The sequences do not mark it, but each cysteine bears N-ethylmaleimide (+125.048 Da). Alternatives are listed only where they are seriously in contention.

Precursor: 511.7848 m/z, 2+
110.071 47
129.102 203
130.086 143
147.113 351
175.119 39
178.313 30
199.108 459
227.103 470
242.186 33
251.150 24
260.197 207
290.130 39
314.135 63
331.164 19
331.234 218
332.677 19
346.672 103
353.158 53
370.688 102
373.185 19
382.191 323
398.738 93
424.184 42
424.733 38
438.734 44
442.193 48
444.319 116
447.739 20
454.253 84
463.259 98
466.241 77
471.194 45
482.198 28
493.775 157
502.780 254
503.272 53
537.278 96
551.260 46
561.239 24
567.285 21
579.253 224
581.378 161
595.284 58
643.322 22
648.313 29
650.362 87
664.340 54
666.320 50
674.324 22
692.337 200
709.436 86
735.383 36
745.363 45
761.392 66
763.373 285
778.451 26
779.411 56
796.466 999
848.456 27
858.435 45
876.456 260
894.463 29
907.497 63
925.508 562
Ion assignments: 147.113 = y1, 260.197 = y2, 331.234 = y3, 444.319 = y4, 581.378 = y5, 709.436 = y6, 796.466 = y7, 398.738 = y7++, 925.508 = y8, 463.259 = y8++, 227.103 = b2, 314.135 = b3, 442.193 = b4, 579.253 = b5, 290.130 = b5++, 692.337 = b6, 346.672 = b6++, 763.373 = b7, 382.191 = b7++, 876.456 = b8, 438.734 = b8++, 129.102 = y1-H2O, 130.086 = y1-NH3, 242.186 = y2-H2O, 778.451 = y7-H2O, 907.497 = y8-H2O, 454.253 = y8-H2O++, 424.184 = b4-H2O, 561.239 = b5-H2O, 674.324 = b6-H2O, 745.363 = b7-H2O, 373.185 = b7-H2O++, 199.108 = a2, 551.260 = a5, 664.340 = a6, 735.383 = a7, 502.780 = prec-H2O++, 503.272 = prec-NH3++, 251.150 = internal HI, 353.158 = internal SQH, 466.241 = internal SQHI, 482.198 = internal ESQH, 110.071 = immonium H
Hits: {"PESQHIALK": "99%"}
Theoretical neutral mass: 1021.5556 Da
Precursor error: -0.6 ppm
Intensity explained: 87%
Bonds covered: 8 of 8
Measured neutral mass: 1021.555 Da

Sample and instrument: Species listed for the study: Yarrowia lipolytica and Rhodotorula toruloides. Experimental condition: strain: IFO0880; material: cells; method: label-free data-dependent acquisition, Orbitrap Fusion Lumos. Digestion of the proteins employed trypsin. Method used for fragmentation: HCD.